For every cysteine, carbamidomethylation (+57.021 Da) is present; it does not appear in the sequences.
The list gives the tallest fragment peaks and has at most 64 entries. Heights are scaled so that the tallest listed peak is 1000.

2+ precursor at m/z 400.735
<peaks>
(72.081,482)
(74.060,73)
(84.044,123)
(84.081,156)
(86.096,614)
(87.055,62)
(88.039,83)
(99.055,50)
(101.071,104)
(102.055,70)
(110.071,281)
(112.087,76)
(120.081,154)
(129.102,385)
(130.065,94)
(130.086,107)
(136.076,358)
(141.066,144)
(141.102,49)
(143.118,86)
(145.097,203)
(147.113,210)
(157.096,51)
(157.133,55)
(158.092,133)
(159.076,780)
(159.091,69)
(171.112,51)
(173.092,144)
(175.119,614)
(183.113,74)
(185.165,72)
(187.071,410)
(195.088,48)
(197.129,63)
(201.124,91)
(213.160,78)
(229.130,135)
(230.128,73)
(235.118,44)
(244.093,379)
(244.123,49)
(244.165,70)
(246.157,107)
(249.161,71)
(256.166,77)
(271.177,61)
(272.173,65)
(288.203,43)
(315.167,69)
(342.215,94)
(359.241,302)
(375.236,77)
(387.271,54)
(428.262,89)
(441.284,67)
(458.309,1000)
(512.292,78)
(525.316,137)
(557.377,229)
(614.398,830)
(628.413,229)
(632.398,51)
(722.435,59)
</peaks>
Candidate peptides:
1) DAGVVLAR | very strong, 99%
Modified residues: none | Calculated mass: 799.4552 Da | Share of listed intensity explained: 62% | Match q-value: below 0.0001 | From protein: Uncharacterized protein (TGME49_229740, S8F063) | Position in protein: 386-393 | Protein's organism: Toxoplasma gondii | Neutral mass: 799.455 Da | Order taken from the database: D1-A2
Peak assignments: 72.081: V immonium | 86.096: L/I immonium | 88.039: a1 | 112.087: R-NH3 immonium | 129.102: int(GV-CO) | 157.096: int(GV) | 158.092: y1-NH3 | 159.076: a2 | 175.119: y1 | 185.165: int(VL-CO) | 187.071: b2 | 213.160: int(VL) | 229.130: y2-NH3 | 244.093: b3 | 246.157: y2 | 256.166: int(GVV) | 342.215: y3-NH3 | 359.241: y3 | 441.284: y4-NH3 | 458.309: y4 | 557.377: y5 | 614.398: y6

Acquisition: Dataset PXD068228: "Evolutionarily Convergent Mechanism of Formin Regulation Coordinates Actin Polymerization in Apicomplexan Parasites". Species: Toxoplasma gondii ME49. The protein sample was treated with trypsin for digestion. Which instrument? Orbitrap Eclipse.